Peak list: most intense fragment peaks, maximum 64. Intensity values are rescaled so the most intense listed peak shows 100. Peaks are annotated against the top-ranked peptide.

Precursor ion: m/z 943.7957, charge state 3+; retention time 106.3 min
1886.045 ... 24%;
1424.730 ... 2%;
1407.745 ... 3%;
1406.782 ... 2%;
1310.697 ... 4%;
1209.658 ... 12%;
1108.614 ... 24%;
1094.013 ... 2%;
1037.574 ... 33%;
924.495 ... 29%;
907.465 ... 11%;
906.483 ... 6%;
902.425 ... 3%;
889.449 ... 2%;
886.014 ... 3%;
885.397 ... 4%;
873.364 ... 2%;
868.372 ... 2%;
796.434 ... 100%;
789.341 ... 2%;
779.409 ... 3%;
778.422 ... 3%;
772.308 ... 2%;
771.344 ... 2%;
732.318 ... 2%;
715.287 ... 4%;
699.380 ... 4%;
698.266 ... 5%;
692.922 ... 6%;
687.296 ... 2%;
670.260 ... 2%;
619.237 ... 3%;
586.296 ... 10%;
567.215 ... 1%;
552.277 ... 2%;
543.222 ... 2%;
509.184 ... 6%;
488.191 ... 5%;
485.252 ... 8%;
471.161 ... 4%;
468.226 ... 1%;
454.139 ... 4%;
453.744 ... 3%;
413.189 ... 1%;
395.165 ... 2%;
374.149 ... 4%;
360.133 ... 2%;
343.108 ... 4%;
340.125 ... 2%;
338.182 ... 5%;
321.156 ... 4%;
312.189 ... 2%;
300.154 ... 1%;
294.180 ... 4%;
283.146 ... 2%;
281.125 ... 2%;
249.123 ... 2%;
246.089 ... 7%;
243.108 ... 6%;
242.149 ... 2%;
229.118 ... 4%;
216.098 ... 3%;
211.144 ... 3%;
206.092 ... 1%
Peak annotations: 796.434 y6+; 1037.574 y8+; 924.495 y7+; 1108.614 y9+; 1209.658 y10+; 907.465 y7-NH3+; 586.296 y4+; 485.252 y3+; 246.089 b2+; 243.108 internal-NQ; 906.483 y7-H2O+; 488.191 b4+; 338.182 y2+; 699.380 y5+; 374.149 internal-NQM; 294.180 internal-PLT-H2O; 321.156 y2-NH3+; 471.161 b4-NH3+; 343.108 b3-NH3+; 1310.697 y11+; 885.397 b8-NH3+; 229.118 internal-ID; 715.287 b6-NH3+; 779.409 y6-NH3+; 216.098 internal-TN; 778.422 y6-H2O+; 619.237 b5+; 453.744 y7-H2O++; 211.144 internal-PL; 902.425 b8+; 1407.745 y12-NH3+; 772.308 b7-NH3+; 312.189 internal-PLT; 789.341 b7+; 242.149 internal-LQ; 360.133 b3+; 732.318 b6+; 1424.730 y12+; 249.123 internal-TF; 300.154 internal-IDA; 468.226 y3-NH3+
Best hit: MNNQMLGIIDACTNTTALQPLTFYR [99%]
Modifications: none
Formula: C122H197N33O38S3
Monoisotopic mass: 2828.3659 Da
Precursor mass error: -0.2 ppm
Explained intensity: 81%
Bond coverage: 18 of 24
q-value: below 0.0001
Stretches of unproven order: M1-N2, I9-T13, Y24-R25

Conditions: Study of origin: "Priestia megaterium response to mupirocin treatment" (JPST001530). Species of origin: Priestia megaterium NBRC 15308 = ATCC 14581. Sample details: strain: NBRC 15308 (ATCC 14581). The protease used was trypsin. The spectra were recorded on Q Exactive.